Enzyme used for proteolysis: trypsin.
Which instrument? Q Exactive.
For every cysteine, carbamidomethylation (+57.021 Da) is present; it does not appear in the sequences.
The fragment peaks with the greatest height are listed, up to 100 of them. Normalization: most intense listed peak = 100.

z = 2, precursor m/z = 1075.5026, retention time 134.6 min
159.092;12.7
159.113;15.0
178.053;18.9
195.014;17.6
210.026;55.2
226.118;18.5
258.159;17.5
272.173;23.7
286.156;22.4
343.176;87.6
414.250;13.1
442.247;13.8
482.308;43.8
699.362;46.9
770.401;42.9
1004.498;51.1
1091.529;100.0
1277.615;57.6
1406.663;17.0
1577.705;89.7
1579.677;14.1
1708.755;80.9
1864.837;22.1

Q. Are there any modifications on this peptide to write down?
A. No modifications to list.

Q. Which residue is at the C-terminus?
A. Arginine (R).

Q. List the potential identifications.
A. VWGVMGDQWSSFAGCPLPR
Reliability: near certain
Also possible: -

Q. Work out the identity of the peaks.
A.
159.092,imm(W)
258.159,a2
272.173,y2
286.156,b2
343.176,b3
414.250,a4
442.247,b4
482.308,y4
699.362,y6
770.401,y7
1004.498,y9
1091.529,y10
1277.615,y11
1577.705,y14
1708.755,y15
1864.837,y17

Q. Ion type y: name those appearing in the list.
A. y2, y4, y6, y7, y9, y10, y11, y14, y15 and y17.

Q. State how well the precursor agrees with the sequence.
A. Theory gives m/z 1075.5010; the error is then +1.5 ppm.

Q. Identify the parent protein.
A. (thale cress) hypothetical protein (AXX17_At1g03340, A0A178WEF3), residues 240 to 258.

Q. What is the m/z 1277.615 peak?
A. For m/z 1277.615, the assignment is y11: the last 11 residues (WSSFAGCPLPR), charge 1+.